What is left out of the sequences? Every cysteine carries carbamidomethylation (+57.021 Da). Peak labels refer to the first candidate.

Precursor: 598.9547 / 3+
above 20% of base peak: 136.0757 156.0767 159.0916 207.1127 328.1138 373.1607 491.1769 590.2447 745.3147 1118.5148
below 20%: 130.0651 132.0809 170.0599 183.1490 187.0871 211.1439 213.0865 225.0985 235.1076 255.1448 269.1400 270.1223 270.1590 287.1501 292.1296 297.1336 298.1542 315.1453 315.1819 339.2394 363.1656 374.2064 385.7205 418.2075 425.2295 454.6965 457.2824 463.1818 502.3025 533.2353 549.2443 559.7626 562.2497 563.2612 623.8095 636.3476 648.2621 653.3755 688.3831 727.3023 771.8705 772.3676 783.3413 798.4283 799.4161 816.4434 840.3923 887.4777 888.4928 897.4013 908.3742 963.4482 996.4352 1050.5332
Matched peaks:
y1	156.0767
y2	255.1448
y3	418.2075
y4	533.2353
y5	648.2621
y6	745.3147
y6 2+	373.1607
y7	908.3742
y7 2+	454.6965
y9	1118.5148
y9 2+	559.7626
y10 2+	623.8095
b2	235.1076
b3	363.1656
b4	549.2443
b7	887.4777
b8	1050.5332
y6-H2O	727.3023
y12-H2O 2+	771.8705
y12-NH3 2+	772.3676
a2	207.1127
int. PL-CO	183.1490
int. PL	211.1439
int. PD	213.0865
int. QW-CO	287.1501
int. YQ	292.1296
int. QW	315.1453
int. WK	315.1819
int. PDD	328.1138
int. KPL	339.2394
int. PLY	374.2064
int. YPDD	491.1769
int. KPLY	502.3025
int. PDDYV	590.2447
Imm-Y	136.0757
Imm-W	159.0916
Peptide matches:
1) AYQWKPLYPDDYVH (confidence 99%)
Mods: none
Formula: C87H115N19O23
Monoisotopic mass: 1793.8413 Da
Matched intensity: 80%
Cleavages seen: 11 of 13
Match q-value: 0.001
From protein: ADAMTS-like protein 2 (Adamtsl2, Q7TSK7)
Position in protein: 129-142
Species: Mus musculus
Termini: one end was not made by the enzyme

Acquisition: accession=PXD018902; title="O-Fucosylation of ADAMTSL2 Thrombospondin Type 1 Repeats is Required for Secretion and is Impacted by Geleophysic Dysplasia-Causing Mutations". The specimen is from Mus musculus. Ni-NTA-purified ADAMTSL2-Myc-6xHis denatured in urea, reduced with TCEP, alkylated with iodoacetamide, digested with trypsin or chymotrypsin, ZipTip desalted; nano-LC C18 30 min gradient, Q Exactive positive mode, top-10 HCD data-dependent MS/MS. Experimental condition: strain: HEK293T (expression host); material: purified recombinant ADAMTSL2-Myc-6xHis protein. Enzymatic digestion was performed using trypsin. The instrument in this experiment was Q Exactive; ions were fragmented by HCD.